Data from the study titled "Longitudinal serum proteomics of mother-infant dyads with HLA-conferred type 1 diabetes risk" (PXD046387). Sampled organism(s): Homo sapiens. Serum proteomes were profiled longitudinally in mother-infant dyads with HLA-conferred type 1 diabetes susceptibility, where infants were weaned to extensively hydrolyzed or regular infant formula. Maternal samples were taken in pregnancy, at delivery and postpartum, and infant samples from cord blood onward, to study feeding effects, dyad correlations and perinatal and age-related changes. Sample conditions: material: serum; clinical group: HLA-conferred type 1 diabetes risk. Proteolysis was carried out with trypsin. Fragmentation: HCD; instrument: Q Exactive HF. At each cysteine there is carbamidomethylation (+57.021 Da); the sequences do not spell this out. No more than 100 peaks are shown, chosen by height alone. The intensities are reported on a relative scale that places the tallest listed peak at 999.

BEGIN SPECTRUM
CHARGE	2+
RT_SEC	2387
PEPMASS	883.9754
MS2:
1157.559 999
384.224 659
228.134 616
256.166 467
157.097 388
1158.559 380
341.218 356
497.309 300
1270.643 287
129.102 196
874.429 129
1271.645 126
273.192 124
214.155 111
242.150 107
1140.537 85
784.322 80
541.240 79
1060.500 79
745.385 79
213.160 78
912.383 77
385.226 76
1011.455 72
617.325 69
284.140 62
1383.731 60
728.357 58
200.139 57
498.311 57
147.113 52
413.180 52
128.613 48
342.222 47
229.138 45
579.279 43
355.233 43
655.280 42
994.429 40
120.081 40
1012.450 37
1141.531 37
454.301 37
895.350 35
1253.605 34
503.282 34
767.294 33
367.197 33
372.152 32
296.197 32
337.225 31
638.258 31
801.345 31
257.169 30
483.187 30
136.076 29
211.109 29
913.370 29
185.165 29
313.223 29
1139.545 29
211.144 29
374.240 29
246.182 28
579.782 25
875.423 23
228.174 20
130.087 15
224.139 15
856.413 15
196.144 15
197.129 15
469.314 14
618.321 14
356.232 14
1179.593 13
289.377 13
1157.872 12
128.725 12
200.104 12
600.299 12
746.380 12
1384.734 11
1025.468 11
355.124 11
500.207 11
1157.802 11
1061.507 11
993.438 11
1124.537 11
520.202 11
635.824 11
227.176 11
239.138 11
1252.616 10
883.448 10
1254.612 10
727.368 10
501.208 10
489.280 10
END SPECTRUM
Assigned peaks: 147.11 y1 +K, 246.18 y2 +V, 374.24 y3 +Q, 503.28 y4 +E, 617.33 y5 +N, 745.39 y6 +Q, 874.43 y7 +E, 1060.50 y8 +W, 1157.56 y9 +P, 579.28 y9²⁺, 1270.64 y10 +L, 635.82 y10²⁺, 1383.73 y11 +I, 157.10 b1 +[Carbamyl]-I, 256.17 b2 +V, 384.22 b3 +Q, 497.31 b4 +I, 130.09 y1-NH3, 600.30 y5-NH3, 727.37 y6-H2O, 728.36 y6-NH3, 856.41 y7-H2O, 1139.55 y9-H2O, 1140.54 y9-NH3, 367.20 b3-NH3, 129.10 a1, 356.23 a3, 469.31 a4, 200.14 VQ-CO internal, 211.14 LP internal, 214.16 QI-CO internal, 227.18 IL internal, 228.13 VQ internal, 242.15 QI internal, 284.14 PW internal, 341.22 VQI internal, 355.23 QIL internal, 372.15 EQN internal, 413.18 PWE internal, 454.30 VQIL internal, 500.21 QNEQ internal, 541.24 PWEQ internal, 655.28 PWEQN internal, 784.32 PWEQNE internal, 229.14 VQ internal iso1, 257.17 b2 iso1, 342.22 VQI internal iso1, 385.23 b3 iso1, 498.31 b4 iso1, 579.78 y9²⁺ iso1, 1061.51 y8 iso1, 1141.53 y9-NH3 iso1, 1158.56 y9 iso1, 1271.65 y10 iso1, 1384.73 y11 iso1
Peptide matches:
* [Carbamyl]-IVQILPWEQNEQVK 90%
PTMs: carbamylation on the N-terminus; Molecular formula: C80H127N21O24; Bonds covered: 13 of 13; Species: Homo sapiens